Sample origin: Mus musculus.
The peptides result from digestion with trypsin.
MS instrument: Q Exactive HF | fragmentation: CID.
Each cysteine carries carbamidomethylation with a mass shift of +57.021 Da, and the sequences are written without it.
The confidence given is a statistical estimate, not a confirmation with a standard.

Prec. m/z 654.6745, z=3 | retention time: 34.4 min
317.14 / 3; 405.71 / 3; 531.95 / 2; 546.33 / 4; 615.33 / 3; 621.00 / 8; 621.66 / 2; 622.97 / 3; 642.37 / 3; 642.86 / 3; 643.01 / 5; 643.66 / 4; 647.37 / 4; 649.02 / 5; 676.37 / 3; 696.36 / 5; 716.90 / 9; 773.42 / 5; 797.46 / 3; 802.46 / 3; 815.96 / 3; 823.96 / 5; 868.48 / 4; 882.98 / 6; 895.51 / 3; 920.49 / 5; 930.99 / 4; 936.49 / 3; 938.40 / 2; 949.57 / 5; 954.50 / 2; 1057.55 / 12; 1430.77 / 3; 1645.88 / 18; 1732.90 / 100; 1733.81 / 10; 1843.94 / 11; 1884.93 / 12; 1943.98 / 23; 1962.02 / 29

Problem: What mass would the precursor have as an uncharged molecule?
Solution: Multiplying (m/z − 1.00728) by 3 gives a neutral mass of 1961.002 Da.

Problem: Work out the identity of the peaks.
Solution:
546.33: y5+
647.37: y6+ +T
920.49: y8+ +CL
1057.55: y9+ +H
642.37: y11++ +LI
1430.77: y12+ +F
1645.88: y14+ +TN
1732.90: y15+ +S
930.99: y16++ +Q
621.00: y16+++
1843.94: y16-NH3+
1962.02: p+

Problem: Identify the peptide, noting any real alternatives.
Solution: TQSTNFLIHCLTALSQK (99%)